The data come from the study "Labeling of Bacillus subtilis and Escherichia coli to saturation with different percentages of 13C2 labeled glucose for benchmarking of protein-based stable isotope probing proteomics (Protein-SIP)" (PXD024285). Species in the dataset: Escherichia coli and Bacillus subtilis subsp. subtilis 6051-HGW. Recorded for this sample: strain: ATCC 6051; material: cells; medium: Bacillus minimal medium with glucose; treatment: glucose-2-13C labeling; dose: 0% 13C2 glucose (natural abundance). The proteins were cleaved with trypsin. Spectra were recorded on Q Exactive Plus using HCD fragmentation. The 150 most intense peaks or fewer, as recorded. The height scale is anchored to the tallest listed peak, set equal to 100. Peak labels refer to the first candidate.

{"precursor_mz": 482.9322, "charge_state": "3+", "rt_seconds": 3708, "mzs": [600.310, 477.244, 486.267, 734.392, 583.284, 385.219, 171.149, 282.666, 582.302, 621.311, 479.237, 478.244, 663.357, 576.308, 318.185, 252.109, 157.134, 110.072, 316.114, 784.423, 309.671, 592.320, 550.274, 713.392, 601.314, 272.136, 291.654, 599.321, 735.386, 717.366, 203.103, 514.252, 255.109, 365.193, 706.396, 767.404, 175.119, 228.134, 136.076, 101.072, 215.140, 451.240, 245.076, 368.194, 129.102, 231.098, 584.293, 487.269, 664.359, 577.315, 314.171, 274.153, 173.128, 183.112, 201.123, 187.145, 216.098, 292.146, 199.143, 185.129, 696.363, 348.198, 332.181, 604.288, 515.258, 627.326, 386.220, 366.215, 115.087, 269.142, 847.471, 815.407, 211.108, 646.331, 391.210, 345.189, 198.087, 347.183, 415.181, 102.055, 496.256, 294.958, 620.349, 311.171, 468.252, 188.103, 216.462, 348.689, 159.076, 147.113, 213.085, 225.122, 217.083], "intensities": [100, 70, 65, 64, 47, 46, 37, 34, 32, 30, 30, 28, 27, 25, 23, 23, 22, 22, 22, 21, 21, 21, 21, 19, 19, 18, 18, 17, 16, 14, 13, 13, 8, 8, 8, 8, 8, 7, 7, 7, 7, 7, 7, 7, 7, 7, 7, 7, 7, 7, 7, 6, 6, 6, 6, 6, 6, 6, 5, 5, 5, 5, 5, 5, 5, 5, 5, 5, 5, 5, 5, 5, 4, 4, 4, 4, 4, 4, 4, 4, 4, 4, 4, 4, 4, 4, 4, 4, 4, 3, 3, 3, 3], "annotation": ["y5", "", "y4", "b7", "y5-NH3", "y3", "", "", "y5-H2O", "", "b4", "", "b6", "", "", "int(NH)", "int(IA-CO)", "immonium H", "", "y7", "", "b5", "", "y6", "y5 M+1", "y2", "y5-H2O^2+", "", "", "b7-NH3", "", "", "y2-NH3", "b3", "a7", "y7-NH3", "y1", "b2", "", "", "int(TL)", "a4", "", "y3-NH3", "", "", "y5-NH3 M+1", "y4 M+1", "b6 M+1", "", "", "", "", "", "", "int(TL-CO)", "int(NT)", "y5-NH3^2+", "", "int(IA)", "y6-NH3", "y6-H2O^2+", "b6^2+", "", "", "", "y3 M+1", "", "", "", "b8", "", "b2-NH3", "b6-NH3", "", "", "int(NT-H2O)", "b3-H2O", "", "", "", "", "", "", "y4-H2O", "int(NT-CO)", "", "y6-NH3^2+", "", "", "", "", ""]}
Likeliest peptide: INHNIAALNTLN(-17.03)R
Conf.: 0.75